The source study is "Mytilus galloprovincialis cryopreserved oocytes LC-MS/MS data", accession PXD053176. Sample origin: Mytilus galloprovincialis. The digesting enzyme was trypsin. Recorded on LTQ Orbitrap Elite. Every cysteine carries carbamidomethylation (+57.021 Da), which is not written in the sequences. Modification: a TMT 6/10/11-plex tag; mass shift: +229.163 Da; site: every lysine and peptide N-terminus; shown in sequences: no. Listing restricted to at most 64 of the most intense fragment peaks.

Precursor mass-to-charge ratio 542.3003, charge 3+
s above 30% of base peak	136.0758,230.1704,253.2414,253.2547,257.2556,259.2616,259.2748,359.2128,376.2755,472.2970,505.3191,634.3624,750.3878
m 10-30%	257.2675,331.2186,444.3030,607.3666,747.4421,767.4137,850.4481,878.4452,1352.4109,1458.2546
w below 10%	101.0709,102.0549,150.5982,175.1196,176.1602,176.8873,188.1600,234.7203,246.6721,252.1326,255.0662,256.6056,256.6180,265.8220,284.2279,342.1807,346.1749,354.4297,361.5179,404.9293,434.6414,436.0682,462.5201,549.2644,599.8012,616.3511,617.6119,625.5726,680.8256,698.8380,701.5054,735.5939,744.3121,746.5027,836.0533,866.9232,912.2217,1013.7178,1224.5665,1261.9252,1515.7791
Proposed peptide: ELYDQLEEK
Estimated confidence: very high, 99%
Mods: only the fixed ones
Theoretical neutral mass: 1623.8761 Da
Error: +1.8 ppm
Protein's organism: Mytilus galloprovincialis
Neutral mass: 1623.879 Da
Order not fixed by the main ion series: Y3-D4
Fragment matches: 376.28 = y1, 505.32 = y2, 634.36 = y3, 747.44 = y4, 359.21 = b1, 472.30 = b2, 750.39 = b4, 878.45 = b5, 616.35 = y3-18, 331.22 = a1, 444.30 = a2, 607.37 = a3, 850.45 = a5, 101.07 = Imm-Q, 102.05 = Imm-E, 136.08 = Imm-Y, 230.17 = tag ion